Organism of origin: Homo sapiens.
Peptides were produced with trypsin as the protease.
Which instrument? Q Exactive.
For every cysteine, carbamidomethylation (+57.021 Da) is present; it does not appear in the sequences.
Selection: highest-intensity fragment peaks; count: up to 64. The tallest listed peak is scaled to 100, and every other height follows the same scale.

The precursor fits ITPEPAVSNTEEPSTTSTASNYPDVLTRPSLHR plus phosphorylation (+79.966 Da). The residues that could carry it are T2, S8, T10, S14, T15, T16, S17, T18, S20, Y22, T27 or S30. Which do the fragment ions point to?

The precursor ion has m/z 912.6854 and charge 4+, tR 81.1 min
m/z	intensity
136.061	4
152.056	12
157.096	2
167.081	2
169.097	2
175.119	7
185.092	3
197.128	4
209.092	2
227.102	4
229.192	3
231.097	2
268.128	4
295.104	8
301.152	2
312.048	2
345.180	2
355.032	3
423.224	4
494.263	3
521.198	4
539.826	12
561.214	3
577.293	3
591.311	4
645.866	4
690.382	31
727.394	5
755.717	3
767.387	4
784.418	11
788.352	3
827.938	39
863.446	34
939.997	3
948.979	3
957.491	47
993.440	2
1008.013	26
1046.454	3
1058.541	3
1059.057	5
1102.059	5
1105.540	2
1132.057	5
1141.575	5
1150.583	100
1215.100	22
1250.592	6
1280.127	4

Supporting ion data: b2 at 295.104, b4 at 521.198 and b7 at 788.352. Fit: T2, not S8. Placement on T2 fits b2 at 295.104, b4 at 521.198 and b7 at 788.352; placement on T10 does not. The evidence from b2 at 295.104, y21^2+ at 1150.583 and y22^2+ at 1215.100 fits T2 and not S14. The modification is placed on T2, which gives IT(+79.97)PEPAVSNTEEPSTTSTASNYPDVLTRPSLHR.

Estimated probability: 0.99
Ions assigned: 1150.583 is y21^2+, 957.491 is y17^2+, 827.938 is y14^2+, 863.446 is y15^2+, 690.382 is b7-H3PO4, 1008.013 is y18^2+, 1215.100 is y22^2+, 539.826 is y9^2+, 784.418 is y13^2+, 295.104 is b2, 175.119 is y1, 1250.592 is b12-H3PO4, 1141.575 is y21-H2O^2+, 727.394 is y12^2+, 1102.059 is y20^2+, 591.311 is b6-H3PO4, 197.128 is b2-H3PO4, 227.102 is internal PE, 521.198 is b4, 767.387 is y21^3+, 645.866 is y11^2+, 423.224 is b4-H3PO4, 1058.541 is y19^2+, 185.092 is internal PS, 948.979 is y17-NH3^2+, 788.352 is b7, 169.097 is internal PA, 301.152 is internal VSN, 167.081 is internal PS-H2O, 209.092 is internal PE-H2O, 231.097 is internal TE, 157.096 is internal PS-CO